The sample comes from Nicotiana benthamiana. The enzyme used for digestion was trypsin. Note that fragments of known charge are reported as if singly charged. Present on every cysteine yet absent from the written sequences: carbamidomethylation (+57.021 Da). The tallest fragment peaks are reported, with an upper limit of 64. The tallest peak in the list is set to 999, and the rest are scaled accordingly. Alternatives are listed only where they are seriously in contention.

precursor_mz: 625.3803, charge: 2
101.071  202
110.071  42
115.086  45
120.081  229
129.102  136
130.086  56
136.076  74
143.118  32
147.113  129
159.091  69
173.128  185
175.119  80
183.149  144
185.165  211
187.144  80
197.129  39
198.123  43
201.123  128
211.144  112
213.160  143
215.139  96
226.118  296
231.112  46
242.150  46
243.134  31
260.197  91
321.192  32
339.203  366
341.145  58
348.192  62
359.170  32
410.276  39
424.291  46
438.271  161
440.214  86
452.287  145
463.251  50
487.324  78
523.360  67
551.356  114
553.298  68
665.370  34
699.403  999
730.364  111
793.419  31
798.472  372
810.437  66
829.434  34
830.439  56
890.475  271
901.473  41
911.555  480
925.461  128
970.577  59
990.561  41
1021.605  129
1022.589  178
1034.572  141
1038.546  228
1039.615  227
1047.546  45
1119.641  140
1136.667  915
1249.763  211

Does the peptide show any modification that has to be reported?
No, there is none to report.

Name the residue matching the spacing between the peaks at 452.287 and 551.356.
The observed gap, 99.069, agrees with the residue mass of valine (V), 99.068.

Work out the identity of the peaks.
- y1 +K, 147.113
- y2 +L, 260.197
- y4 +QV, 487.324
- y6 +PD, 699.403
- y7 +V, 798.472
- y8 +L, 911.555
- y9 +Q, 1039.615
- y10 +P, 1136.667
- b2 +LP, 211.144
- b3 +Q, 339.203
- b4 +L, 452.287
- b5 +V, 551.356
- b9, 990.561
- y1-H2O, 129.102
- y1-NH3, 130.086
- y9-H2O, 1021.605
- y9-NH3, 1022.589
- y10-NH3, 1119.641
- b3-H2O, 321.192
- a2, 183.149
- a4, 424.291
- a5, 523.360
- int. LV-CO, 185.165
- int. VP, 197.129
- int. PQ-CO, 198.123
- int. LV, 213.160
- int. PQ, 226.118
- int. QL, 242.150
- int. PDQ, 341.145
- int. PQLV, 438.271
- int. VPDQ, 440.214
- int. PDQVL, 553.298
- immonium Q, 101.071

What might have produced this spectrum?
#1 LPQLVPDQVLK (prob. 0.99)

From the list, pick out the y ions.
y1, y2, y4, y6, y7, y8, y9 and y10.

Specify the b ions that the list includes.
b2, b3, b4, b5 and b9.